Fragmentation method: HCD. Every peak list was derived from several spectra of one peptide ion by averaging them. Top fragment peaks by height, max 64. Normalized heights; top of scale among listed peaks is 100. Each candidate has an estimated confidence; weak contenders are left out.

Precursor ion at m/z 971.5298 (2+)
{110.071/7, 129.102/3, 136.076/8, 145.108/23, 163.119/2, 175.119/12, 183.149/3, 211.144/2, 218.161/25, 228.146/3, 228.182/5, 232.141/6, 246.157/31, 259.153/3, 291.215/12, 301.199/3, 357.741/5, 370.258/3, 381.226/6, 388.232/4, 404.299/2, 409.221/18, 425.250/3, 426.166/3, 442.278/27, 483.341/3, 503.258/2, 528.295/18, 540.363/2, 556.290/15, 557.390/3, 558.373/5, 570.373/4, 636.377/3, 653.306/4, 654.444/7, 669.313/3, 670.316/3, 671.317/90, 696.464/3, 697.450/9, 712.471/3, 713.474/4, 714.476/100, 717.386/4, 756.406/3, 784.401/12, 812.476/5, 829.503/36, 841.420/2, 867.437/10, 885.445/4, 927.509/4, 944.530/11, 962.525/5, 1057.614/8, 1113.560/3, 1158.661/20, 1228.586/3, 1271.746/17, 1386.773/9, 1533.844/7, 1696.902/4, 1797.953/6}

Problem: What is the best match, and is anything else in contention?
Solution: [iTRAQ4plex]-TYFDITIDDK[iTRAQ4plex]PLGR
How sure: 0.99

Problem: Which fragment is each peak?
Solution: {"y5": 714.476, "b4": 671.317, "y6": 829.503, "b1": 246.157, "y4": 442.278, "a1": 218.161, "cleaved tag": 145.108, "y9": 1158.661, "b2": 409.221, "a3": 528.295, "y10": 1271.746, "b3": 556.290, "y1": 175.119, "b5": 784.401, "y7": 944.530, "b6-H2O": 867.437, "y11": 1386.773, "y5-NH3": 697.450, "y8": 1057.614, "imm Y": 136.076, "y12": 1533.844, "y2": 232.141, "a2": 381.226, "y6-NH3": 812.476, "prec-H2O^2": 962.525, "b6": 885.445, "int DK[iTRAQ4plex]": 388.232, "y13": 1696.902, "b4-H2O": 653.306, "y7-NH3": 927.509, "int K[iTRAQ4plex]PL": 483.341, "a5": 756.406, "b9": 1228.586, "y10^2": 636.377, "y4-NH3": 425.250, "int PL-CO": 183.149, "b8": 1113.560, "int YFD": 426.166, "int K[iTRAQ4plex]P": 370.258, "int PL": 211.144, "int DDK[iTRAQ4plex]": 503.258, "int K[iTRAQ4plex]PLG": 540.363}

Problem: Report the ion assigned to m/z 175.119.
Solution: m/z: 175.119 | Ion: y1 | Description: the last residue (R), charge 1+